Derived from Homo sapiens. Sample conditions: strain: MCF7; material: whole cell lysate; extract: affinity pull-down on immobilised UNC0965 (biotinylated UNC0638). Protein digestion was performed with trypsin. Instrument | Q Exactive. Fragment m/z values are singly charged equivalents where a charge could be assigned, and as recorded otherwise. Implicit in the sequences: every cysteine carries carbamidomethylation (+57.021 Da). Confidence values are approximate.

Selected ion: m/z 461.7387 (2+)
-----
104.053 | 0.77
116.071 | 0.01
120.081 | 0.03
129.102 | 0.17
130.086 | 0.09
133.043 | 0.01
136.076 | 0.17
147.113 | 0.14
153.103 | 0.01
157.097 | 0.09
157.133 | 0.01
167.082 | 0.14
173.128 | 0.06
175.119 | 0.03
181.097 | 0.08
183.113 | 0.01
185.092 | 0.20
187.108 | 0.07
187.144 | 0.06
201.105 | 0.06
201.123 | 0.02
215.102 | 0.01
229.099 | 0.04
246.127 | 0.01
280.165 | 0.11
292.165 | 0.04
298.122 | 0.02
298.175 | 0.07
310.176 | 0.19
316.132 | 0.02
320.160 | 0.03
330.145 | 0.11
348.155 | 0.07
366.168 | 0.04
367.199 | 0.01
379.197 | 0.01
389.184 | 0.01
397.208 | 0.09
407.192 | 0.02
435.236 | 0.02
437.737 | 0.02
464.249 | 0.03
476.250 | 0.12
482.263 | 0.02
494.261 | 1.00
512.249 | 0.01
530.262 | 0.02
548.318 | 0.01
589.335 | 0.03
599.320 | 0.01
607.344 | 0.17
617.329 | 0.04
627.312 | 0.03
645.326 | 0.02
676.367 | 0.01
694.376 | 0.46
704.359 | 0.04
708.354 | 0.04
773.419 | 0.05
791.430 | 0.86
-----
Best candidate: MPSLPSYK
Est. probability: 99%
Lower-ranked matches: none in contention
PTMs: none
Theoretical neutral mass: 921.4630 Da
Precursor mass error: -0.2 ppm
Explained intensity: 88%
Bond coverage: 7 of 7
Taxon: Homo sapiens
Precursor neutral mass: 921.463 Da
Annotation:
  147.113 y(1)+ +K
  310.176 y(2)+ +Y
  397.208 y(3)+ +S
  494.261 y(4)+ +P
  607.344 y(5)+ +L
  694.376 y(6)+ +S
  791.430 y(7)+ +P
  229.099 b(2)+ +MP
  316.132 b(3)+ +S
  129.102 y(1)-H2O+
  130.086 y(1)-NH3+
  292.165 y(2)-H2O+
  379.197 y(3)-H2O+
  476.250 y(4)-H2O+
  589.335 y(5)-H2O+
  676.367 y(6)-H2O+
  773.419 y(7)-H2O+
  298.122 b(3)-H2O+
  201.105 a(2)+
  157.097 int(PS-CO)
  167.082 int(PS-H2O)
  173.128 int(SL-CO)
  183.113 int(SL-H2O)
  185.092 int(PS)
  201.123 int(SL)
  280.165 int(PSL-H2O)
  298.175 int(PSL)
  330.145 int(PSY-H2O)
  348.155 int(PSY)
  482.263 int(PSLPS)
  645.326 int(PSLPSY)
  104.053 immonium M
  136.076 immonium Y